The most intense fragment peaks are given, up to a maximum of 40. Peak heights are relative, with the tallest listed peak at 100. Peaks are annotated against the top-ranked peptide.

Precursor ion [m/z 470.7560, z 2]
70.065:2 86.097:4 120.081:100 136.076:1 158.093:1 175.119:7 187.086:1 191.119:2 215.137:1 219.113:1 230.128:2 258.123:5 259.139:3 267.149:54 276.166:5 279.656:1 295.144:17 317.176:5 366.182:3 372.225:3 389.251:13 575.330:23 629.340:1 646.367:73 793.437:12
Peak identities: imm. L/I (86.097) | imm. F (120.081) | y1-NH3 (158.093) | y1 (175.119) | internal FA-CO (191.119) | internal LT (215.137) | internal FA (219.113) | internal AW-CO (230.128) | internal AW (258.123) | y2-NH3 (259.139) | a2 (267.149) | y2 (276.166) | y4-NH3^2 (279.656) | b2 (295.144) | b3 (366.182) | y3-NH3 (372.225) | y3 (389.251) | y4 (575.330) | y5-NH3 (629.340) | y5 (646.367) | y6 (793.437)
Proposed sequence: FFAWLTR
Conf.: very strong, 99%
Molecular formula: C48H65N11O9
Calculated monoisotopic mass: 939.4967 Da
Bond coverage: 6 of 6
From protein: Uncharacterized protein (SMACR_00428, A0A8S8ZR55)
Location: 117-123
Protein's organism: Sordaria macrospora

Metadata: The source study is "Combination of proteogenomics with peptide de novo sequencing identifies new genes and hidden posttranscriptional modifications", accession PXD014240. Source organism: Sordaria macrospora. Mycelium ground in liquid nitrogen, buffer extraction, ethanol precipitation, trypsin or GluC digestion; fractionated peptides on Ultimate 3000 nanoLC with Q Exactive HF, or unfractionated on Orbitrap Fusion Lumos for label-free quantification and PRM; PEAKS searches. Experimental condition: strain: R19027 (wild type); genotype: wild type; genome: PRJNA391581; material: mycelium; time: 7 days; medium: BMM liquid medium; method: trypsin digestion, pH 8. Digestion was done with trypsin.